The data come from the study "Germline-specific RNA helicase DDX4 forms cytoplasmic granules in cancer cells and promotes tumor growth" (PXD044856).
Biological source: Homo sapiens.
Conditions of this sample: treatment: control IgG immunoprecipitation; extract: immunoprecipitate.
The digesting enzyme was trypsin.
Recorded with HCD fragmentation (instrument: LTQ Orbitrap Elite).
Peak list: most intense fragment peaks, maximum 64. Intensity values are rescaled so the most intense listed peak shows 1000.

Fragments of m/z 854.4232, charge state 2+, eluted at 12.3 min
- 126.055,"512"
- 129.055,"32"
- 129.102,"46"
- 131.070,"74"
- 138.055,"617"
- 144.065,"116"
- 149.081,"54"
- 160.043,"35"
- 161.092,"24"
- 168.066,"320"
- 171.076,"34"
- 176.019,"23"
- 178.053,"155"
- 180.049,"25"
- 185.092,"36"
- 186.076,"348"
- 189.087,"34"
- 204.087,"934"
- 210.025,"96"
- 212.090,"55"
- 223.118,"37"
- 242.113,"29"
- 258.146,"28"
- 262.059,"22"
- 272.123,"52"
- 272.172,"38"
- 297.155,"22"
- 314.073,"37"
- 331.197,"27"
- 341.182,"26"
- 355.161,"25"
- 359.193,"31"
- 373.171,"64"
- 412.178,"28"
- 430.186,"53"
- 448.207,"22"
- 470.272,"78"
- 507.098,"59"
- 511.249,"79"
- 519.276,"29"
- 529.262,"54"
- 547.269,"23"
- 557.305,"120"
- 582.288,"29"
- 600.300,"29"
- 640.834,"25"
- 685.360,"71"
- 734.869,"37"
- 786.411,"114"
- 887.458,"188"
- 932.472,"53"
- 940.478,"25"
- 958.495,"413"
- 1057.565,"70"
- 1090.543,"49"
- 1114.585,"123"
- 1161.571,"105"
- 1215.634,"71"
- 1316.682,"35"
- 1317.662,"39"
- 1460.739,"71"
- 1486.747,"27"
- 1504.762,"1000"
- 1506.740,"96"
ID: TSTTGVATTQSPTPR, carrying O-linked sugar of composition HexNAc1 (+203.079 Da) at an undetermined site (confidence 90%)
Peak labels:
m/z 138.055: HexNAc fragment oxonium
m/z 144.065: HexNAc fragment oxonium
m/z 161.092: a2
m/z 168.066: HexNAc-2H2O oxonium
m/z 171.076: b2-H2O
m/z 185.092: int. SP
m/z 186.076: HexNAc-H2O oxonium
m/z 189.087: b2
m/z 204.087: HexNAc oxonium
m/z 258.146: int. TGV
m/z 272.123: b3-H2O
m/z 272.172: y2
m/z 359.193: int. TTGV
m/z 373.171: b4-H2O
m/z 448.207: b5
m/z 470.272: y4
m/z 519.276: a6
m/z 529.262: b6-H2O
m/z 547.269: b6
m/z 557.305: y5
m/z 600.300: b7-H2O
m/z 685.360: y6
m/z 786.411: y7
m/z 887.458: y8
m/z 940.478: y9-H2O
m/z 958.495: y9
m/z 1057.565: y10
m/z 1114.585: y11
m/z 1215.634: y12
m/z 1316.682: y13
m/z 1504.762: Y0